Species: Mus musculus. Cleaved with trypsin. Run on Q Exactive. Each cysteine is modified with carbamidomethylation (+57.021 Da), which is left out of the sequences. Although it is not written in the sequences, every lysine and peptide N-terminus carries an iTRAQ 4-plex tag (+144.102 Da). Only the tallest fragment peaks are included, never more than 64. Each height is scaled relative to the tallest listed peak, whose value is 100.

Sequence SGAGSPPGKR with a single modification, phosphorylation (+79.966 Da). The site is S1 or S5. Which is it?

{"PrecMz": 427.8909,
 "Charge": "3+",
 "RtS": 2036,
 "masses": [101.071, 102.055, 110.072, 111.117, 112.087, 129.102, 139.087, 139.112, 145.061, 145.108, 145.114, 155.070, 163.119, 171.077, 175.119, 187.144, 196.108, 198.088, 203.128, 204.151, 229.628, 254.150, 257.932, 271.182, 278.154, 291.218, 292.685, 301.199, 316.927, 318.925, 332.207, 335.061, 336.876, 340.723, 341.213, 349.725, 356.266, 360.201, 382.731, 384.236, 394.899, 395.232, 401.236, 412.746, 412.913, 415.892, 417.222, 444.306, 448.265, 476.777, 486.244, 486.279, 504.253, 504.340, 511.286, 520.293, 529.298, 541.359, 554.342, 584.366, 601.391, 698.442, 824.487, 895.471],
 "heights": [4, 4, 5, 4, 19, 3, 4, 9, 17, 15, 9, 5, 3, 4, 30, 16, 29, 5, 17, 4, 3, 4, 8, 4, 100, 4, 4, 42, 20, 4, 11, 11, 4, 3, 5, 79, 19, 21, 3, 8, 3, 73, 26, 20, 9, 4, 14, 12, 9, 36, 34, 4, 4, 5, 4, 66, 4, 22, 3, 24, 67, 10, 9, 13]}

It sits on S5: SGAGS[Phospho]PPGKR. The site that agrees with b3 at 360.201 and b4 at 417.222 is S5 and not S1.

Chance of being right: 0.99
Peak identities: 175.119 y1; 504.340 y3; 601.391 y4; 301.199 y4²⁺; 698.442 y5; 349.725 y5²⁺; 360.201 b3; 417.222 b4; 584.366 y4-NH3; 292.685 y4-NH3²⁺; 341.213 y5-NH3²⁺; 384.236 y6-H3PO4²⁺; 824.487 y7-H3PO4; 412.746 y7-H3PO4²⁺; 448.265 y8-H3PO4²⁺; 476.777 y9-H3PO4²⁺; 486.244 b5-H3PO4; 332.207 a3; 395.232 prec-H3PO4³⁺; 112.087 imm R-NH3; 145.108 tag ion